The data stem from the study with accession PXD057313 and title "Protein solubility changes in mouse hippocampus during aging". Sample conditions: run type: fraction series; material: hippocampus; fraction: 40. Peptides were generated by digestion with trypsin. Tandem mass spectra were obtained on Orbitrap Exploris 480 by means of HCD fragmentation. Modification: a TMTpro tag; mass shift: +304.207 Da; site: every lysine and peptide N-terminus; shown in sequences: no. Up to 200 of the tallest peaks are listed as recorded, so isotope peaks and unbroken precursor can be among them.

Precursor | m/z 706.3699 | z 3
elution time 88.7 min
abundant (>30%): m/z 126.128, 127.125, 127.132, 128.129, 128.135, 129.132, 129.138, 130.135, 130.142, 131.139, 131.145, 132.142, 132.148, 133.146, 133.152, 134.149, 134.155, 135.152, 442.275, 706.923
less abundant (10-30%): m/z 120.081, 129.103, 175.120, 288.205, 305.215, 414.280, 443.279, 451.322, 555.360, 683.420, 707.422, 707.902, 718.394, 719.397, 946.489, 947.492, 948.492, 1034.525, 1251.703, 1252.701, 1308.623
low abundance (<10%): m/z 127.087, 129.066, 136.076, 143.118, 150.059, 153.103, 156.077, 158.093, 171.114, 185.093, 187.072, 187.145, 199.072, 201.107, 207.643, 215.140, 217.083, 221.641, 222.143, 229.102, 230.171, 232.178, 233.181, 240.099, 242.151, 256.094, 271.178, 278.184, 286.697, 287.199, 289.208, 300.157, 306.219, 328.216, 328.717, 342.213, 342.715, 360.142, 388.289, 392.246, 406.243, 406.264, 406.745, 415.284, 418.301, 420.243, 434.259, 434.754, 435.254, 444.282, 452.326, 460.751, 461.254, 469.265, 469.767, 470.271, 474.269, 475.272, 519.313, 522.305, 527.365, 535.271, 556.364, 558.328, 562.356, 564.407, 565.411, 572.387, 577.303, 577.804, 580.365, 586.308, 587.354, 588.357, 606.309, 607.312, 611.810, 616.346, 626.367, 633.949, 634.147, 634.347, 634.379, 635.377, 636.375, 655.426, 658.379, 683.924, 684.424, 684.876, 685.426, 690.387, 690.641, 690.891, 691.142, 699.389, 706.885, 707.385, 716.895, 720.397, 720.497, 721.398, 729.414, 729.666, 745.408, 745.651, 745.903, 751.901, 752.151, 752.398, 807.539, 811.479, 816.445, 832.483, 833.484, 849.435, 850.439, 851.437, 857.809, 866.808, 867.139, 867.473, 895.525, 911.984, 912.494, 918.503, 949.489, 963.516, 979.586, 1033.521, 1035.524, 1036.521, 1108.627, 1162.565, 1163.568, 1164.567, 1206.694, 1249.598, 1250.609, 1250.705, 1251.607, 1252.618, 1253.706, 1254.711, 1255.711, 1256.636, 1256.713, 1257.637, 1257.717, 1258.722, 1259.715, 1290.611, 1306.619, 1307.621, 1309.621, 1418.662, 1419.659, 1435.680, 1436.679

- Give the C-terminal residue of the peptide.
  The residue is arginine (R).

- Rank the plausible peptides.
  HLQQGSESPMMIGELR
Assignment confidence: 99%

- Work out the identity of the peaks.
  126.128 -> tag reporter | 127.125 -> tag reporter | 127.132 -> tag reporter | 128.129 -> tag reporter | 128.135 -> tag reporter | 129.132 -> tag reporter | 129.138 -> tag reporter | 130.135 -> tag reporter | 130.142 -> tag reporter | 131.139 -> tag reporter | 131.145 -> tag reporter | 132.142 -> tag reporter | 132.148 -> tag reporter | 133.146 -> tag reporter | 133.152 -> tag reporter | 134.149 -> tag reporter | 134.155 -> tag reporter | 135.152 -> tag reporter | 158.093 -> y1-NH3 | 175.120 -> y1 | 221.641 -> b1^2 | 222.143 -> b1^2+i | 271.178 -> y2-NH3 | 278.184 -> b2^2 | 288.205 -> y2 | 289.208 -> y2+i | 300.157 -> IGE internal | 305.215 -> cleaved tag | 306.219 -> cleaved tag+i | 342.213 -> b3^2 | 342.715 -> b3^2+i | 360.142 -> PMM internal | 406.243 -> b4^2 | 406.745 -> b4^2+i | 414.280 -> a1 | 415.284 -> a1+i | 434.754 -> b5^2 | 435.254 -> b5^2+i | 442.275 -> b1 | 443.279 -> b1+i | 444.282 -> b1+2i | 469.265 -> b6-H2O^2 | 469.767 -> b6-H2O^2+i | 470.271 -> b6-H2O^2+2i | 474.269 -> y4 | 475.272 -> y4+i | 527.365 -> a2 | 555.360 -> b2 | 556.364 -> b2+i | 577.303 -> b8-H2O^2 | 586.308 -> b8^2 | 587.354 -> y5 | 588.357 -> y5+i | 655.426 -> a3 | 683.420 -> b3 | 684.424 -> b3+i | 685.426 -> b3+2i | 718.394 -> y6 | 811.479 -> b4 | 849.435 -> y7 | 850.439 -> y7+i | 851.437 -> y7+2i | 946.489 -> y8 | 1033.521 -> y9 | 1162.565 -> y10 | 1249.598 -> y11 | 1306.619 -> y12

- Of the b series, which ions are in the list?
  b1, b2, b3, b4, b5 and b8.